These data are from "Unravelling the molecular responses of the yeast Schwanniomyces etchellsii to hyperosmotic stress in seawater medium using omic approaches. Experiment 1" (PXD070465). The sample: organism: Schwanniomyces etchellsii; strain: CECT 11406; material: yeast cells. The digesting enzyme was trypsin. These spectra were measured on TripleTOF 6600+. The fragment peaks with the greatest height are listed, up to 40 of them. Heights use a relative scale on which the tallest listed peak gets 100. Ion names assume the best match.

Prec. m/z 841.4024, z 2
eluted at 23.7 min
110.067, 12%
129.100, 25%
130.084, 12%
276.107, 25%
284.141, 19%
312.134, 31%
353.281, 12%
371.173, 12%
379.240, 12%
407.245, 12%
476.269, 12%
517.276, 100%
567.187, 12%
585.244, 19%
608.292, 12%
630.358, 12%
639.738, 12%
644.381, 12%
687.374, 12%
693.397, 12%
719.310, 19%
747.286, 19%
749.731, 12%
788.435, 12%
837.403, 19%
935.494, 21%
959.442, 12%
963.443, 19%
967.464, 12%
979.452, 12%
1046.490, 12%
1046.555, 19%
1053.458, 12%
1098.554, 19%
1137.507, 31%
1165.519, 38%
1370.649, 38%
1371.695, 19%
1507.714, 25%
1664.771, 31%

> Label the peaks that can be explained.
517.276 = y4; 630.358 = y5 +L; 687.374 = y6 +G; 788.435 = y7 +T; 935.494 = y8 +F; 1098.554 = y9 +Y; 1370.649 = y12 +SNA; 1507.714 = y13 +H; 312.134 = b3 +SSH; 1165.519 = b11; 129.100 = y1-H2O; 130.084 = y1-NH3; 284.141 = a3

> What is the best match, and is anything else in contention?
SSHSNAYFTGLPWSK (very high)

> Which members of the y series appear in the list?
y4, y5, y6, y7, y8, y9, y12 and y13.